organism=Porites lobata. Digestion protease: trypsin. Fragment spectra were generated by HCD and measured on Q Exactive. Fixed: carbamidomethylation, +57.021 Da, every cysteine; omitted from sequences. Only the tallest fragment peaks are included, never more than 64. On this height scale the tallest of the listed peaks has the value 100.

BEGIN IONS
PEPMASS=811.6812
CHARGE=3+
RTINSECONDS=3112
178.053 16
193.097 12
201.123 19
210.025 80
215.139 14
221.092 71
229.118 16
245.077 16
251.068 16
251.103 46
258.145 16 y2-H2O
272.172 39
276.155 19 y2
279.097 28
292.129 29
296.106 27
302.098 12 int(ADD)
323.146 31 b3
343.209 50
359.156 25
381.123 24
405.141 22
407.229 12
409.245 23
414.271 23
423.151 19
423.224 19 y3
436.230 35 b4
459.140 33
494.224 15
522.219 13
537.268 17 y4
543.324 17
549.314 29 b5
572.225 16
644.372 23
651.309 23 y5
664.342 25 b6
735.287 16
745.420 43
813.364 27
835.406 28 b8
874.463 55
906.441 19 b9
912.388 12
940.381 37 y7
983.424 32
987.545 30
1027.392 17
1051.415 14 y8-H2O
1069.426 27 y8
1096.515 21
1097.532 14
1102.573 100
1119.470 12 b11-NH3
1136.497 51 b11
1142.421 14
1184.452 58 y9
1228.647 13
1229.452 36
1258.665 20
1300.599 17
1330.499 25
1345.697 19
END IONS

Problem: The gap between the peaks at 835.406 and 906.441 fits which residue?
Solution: It works out to 71.035, which fits alanine (A) (residue mass 71.037).

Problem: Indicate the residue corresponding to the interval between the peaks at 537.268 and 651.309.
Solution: Between the peaks lies a gap of 114.041, matching asparagine (N), for which the residue mass is 114.043.

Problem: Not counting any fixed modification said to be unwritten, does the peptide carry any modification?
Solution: No reportable modification.

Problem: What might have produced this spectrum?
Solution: NAHILDGNADDLDEECNNFEK 99%

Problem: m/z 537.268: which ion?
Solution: The ion y4 gives the peak at m/z 537.268; it corresponds to the last 4 residues (NFEK), charge 1+.

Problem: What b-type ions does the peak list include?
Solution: b3, b4, b5, b6, b8, b9 and b11.

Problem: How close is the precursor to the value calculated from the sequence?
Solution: The m/z calculates to 811.6802, so the error is +1.3 ppm.

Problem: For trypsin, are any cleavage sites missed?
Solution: There are none.